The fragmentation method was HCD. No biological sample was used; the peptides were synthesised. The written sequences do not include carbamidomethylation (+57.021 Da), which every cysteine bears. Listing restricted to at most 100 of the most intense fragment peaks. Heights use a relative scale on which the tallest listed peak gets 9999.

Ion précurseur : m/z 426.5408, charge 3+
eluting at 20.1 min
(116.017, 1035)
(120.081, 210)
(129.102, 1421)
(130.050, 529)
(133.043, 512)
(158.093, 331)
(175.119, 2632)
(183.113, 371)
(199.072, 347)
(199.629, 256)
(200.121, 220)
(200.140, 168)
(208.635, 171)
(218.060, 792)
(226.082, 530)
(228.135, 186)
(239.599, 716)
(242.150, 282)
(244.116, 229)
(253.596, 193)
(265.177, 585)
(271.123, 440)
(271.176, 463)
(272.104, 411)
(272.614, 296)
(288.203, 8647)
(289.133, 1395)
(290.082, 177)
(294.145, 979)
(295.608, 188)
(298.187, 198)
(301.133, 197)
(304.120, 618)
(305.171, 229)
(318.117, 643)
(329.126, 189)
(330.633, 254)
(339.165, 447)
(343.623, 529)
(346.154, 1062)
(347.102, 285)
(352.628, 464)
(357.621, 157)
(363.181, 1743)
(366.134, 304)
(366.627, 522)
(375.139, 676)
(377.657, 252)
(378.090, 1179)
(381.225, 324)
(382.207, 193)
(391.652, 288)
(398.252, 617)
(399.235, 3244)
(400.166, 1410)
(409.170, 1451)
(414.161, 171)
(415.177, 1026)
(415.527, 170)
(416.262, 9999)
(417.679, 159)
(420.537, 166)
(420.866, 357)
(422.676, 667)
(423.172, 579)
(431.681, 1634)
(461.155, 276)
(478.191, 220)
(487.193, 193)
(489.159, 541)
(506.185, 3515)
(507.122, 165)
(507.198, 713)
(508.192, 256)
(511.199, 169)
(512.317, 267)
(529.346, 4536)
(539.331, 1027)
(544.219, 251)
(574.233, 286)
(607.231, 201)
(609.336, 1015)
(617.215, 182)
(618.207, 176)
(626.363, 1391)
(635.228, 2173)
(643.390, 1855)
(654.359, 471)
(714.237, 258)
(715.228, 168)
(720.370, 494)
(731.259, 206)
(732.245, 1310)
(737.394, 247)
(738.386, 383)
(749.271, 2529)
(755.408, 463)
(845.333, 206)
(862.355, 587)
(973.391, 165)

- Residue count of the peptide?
  The peptide has 10 residues.

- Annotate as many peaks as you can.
  133.043 (imm(C(cam))), 158.093 (y(1)-NH3+), 175.119 (y(1)+), 200.121 (y(3)-NH3++), 200.140 (internal NL-CO), 208.635 (y(3)++), 218.060 (internal CG), 228.135 (internal NL), 242.150 (internal LQ), 253.596 (b(4)++), 265.177 (y(4)++), 271.123 (b(2)-H2O+), 271.176 (y(2)-NH3+), 272.104 (b(2)-NH3+), 288.203 (y(2)+), 289.133 (b(2)+), 290.082 (internal CE), 318.117 (b(5)++), 329.126 (b(3)-NH3+), 346.154 (b(3)+), 347.102 (internal GCE), 366.134 (b(6)-H2O++), 366.627 (b(6)-NH3++), 375.139 (b(6)++), 378.090 (internal CGC), 398.252 (y(3)-H2O+), 399.235 (y(3)-NH3+), 416.262 (y(3)+), 420.537 (p-H2O+++), 420.866 (p-NH3+++), 422.676 (b(7)-H2O++), 423.172 (b(7)-NH3++), 431.681 (b(7)++), 478.191 (a(4)+), 487.193 (b(8)-NH3++), 489.159 (b(4)-NH3+), 506.185 (b(4)+), 512.317 (y(4)-NH3+), 529.346 (y(4)+), 607.231 (a(5)+), 617.215 (b(5)-H2O+), 618.207 (b(5)-NH3+), 626.363 (y(5)-NH3+), 635.228 (b(5)+), 643.390 (y(5)+), 731.259 (b(6)-H2O+), 732.245 (b(6)-NH3+), 749.271 (b(6)+), 755.408 (y(6)-NH3+), 845.333 (b(7)-NH3+), 862.355 (b(7)+), 973.391 (b(8)-NH3+)

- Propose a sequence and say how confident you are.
  * KCGCENLQLR	99%

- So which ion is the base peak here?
  It is y(3)+ at m/z 416.262: the last 3 residues (QLR), charge 1+.

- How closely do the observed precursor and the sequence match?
  From the calculated m/z, 426.5412, an error of -0.8 ppm follows.

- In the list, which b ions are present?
  b2, b3, b4, b5, b6 and b7.